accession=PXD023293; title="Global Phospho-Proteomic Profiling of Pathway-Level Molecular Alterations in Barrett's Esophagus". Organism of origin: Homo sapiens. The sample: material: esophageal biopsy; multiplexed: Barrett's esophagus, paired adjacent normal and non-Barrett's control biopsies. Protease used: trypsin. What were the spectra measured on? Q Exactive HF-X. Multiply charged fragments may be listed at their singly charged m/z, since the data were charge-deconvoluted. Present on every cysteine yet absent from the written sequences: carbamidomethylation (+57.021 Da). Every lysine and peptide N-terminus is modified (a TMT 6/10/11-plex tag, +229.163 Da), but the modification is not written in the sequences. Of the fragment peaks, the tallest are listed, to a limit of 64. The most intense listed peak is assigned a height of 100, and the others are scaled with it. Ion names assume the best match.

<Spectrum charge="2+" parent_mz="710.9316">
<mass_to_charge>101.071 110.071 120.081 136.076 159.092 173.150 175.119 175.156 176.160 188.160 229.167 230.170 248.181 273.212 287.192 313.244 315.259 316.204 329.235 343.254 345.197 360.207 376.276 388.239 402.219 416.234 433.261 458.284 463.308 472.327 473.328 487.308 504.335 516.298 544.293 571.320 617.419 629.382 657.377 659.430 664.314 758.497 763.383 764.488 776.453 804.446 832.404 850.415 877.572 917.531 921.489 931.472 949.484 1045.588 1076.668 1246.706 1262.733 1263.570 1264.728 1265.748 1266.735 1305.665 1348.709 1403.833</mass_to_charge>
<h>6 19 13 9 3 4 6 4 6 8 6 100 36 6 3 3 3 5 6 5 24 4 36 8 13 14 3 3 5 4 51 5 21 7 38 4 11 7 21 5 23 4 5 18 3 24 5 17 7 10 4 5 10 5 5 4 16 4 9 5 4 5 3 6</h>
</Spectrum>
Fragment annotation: 376.276: y1, 504.335: y2, 617.419: y3, 764.488: y4, 877.572: y5, 1076.668: y7, 345.197: b1, 416.234: b2, 544.293: b3, 657.377: b4, 804.446: b5, 917.531: b6, 1045.588: b7, 487.308: y2-NH3, 388.239: a2, 516.298: a3, 629.382: a4, 776.453: a5, 101.071: immonium Q, 120.081: immonium F, 230.170: whole tag
Proposed sequence: DAQIFIQK
Confidence: 50%
Alternative assignments: DAQLFIQK (prob. 50%)
Leucine and isoleucine cannot be told apart here.
Observed mass: 1419.849 Da